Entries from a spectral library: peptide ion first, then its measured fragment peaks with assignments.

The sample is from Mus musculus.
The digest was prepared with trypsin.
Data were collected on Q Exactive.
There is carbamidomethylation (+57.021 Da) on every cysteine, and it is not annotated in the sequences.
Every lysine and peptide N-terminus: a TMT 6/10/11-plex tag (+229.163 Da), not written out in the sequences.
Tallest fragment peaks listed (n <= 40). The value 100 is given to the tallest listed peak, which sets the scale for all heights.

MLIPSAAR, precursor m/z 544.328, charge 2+
Mz = 110.072, ab = 19
Mz = 112.087, ab = 7, label = Imm-R-NH3
Mz = 114.066, ab = 7
Mz = 158.093, ab = 20, label = y1-NH3
Mz = 175.119, ab = 76, label = y1
Mz = 188.160, ab = 6
Mz = 229.130, ab = 13, label = y2-NH3
Mz = 230.170, ab = 65, label = whole tag
Mz = 238.119, ab = 10
Mz = 300.167, ab = 7, label = y3-NH3
Mz = 327.166, ab = 7, label = int PSAA
Mz = 333.216, ab = 15, label = a1
Mz = 361.211, ab = 39, label = b1
Mz = 376.277, ab = 11
Mz = 389.216, ab = 9
Mz = 403.213, ab = 13
Mz = 463.309, ab = 14
Mz = 467.241, ab = 8
Mz = 474.295, ab = 58, label = b2
Mz = 484.249, ab = 21, label = y5-NH3
Mz = 495.754, ab = 10
Mz = 501.279, ab = 43, label = y5
Mz = 535.325, ab = 18, label = parent-H2O++
Mz = 546.381, ab = 13
Mz = 559.383, ab = 8, label = a3
Mz = 587.379, ab = 100, label = b3
Mz = 614.360, ab = 16, label = y6
Mz = 668.362, ab = 18
Mz = 686.408, ab = 6
Mz = 722.405, ab = 7
Mz = 727.447, ab = 36, label = y7
Mz = 742.467, ab = 10
Mz = 753.454, ab = 8, label = b5-H2O
Mz = 759.494, ab = 10
Mz = 771.464, ab = 13, label = b5
Mz = 842.500, ab = 18, label = b6
Mz = 858.487, ab = 19
Mz = 913.529, ab = 15
Mz = 929.525, ab = 28
Mz = 930.525, ab = 62
Estimated confidence: 0.99

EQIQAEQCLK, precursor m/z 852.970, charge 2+
Mz = 124.535, ab = 11
Mz = 211.413, ab = 9
Mz = 230.171, ab = 100, label = whole tag
Mz = 248.182, ab = 13
Mz = 311.357, ab = 10
Mz = 331.219, ab = 21, label = a1
Mz = 359.214, ab = 68, label = b1
Mz = 376.277, ab = 87, label = y1
Mz = 459.276, ab = 14, label = a2
Mz = 474.918, ab = 9
Mz = 487.271, ab = 78, label = b2
Mz = 489.362, ab = 25, label = y2
Mz = 572.363, ab = 20, label = a3
Mz = 599.226, ab = 10
Mz = 600.359, ab = 54, label = b3
Mz = 649.393, ab = 37, label = y3
Mz = 728.410, ab = 63, label = b4
Mz = 777.451, ab = 44, label = y4
Mz = 799.453, ab = 42, label = b5
Mz = 830.460, ab = 10
Mz = 843.968, ab = 24, label = parent-H2O++
Mz = 844.465, ab = 88, label = parent-NH3++
Mz = 906.494, ab = 34, label = y5
Mz = 928.497, ab = 41, label = b6
Mz = 977.522, ab = 40, label = y6
Mz = 978.544, ab = 18
Mz = 1056.558, ab = 15, label = b7
Mz = 1088.564, ab = 17, label = y7-NH3
Mz = 1105.601, ab = 44, label = y7
Mz = 1106.582, ab = 12
Mz = 1179.146, ab = 11
Mz = 1216.583, ab = 17, label = b8
Mz = 1218.673, ab = 29, label = y8
Mz = 1329.664, ab = 16, label = b9
Mz = 1330.683, ab = 17
Mz = 1346.728, ab = 24, label = y9
Mz = 1347.699, ab = 18
Mz = 1476.767, ab = 12
Mz = 1546.793, ab = 24
Mz = 1547.813, ab = 82
Estimated confidence: 0.99